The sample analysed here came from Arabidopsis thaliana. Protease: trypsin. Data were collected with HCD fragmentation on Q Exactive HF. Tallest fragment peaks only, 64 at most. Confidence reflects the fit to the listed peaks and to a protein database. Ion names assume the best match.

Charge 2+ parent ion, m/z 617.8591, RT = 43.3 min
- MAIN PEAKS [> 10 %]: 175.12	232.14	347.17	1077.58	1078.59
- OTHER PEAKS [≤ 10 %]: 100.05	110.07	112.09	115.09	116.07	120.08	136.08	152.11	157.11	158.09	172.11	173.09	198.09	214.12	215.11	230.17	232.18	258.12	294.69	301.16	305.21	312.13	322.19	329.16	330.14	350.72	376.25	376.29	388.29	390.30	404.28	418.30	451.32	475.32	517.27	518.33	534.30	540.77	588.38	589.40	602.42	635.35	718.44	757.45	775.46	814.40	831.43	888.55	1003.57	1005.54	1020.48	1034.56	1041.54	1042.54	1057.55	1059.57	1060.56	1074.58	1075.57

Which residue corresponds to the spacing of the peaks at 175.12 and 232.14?
The observed gap, 57.02, agrees with the residue mass of glycine (G), 57.02.

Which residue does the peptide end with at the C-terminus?
That is arginine (R).

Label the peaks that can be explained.
  175.12 y1+
  232.14 y2+
  347.17 y3+
  517.27 y5+
  831.43 y8+
  404.28 b1+
  518.33 b2+
  718.44 b4+
  775.46 b5+
  888.55 b6+
  1003.57 b7+
  157.11 y1-H2O+
  158.09 y1-NH3+
  215.11 y2-NH3+
  329.16 y3-H2O+
  330.14 y3-NH3+
  814.40 y8-NH3+
  757.45 b5-H2O+
  376.29 a1+
  589.40 a3+
  214.12 int NV
  112.09 imm(R-NH3)
  305.21 whole tag

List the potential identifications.
(+304.21)-VNVTGLN(+0.98)GR
Posterior probability: 99%
Other candidates: -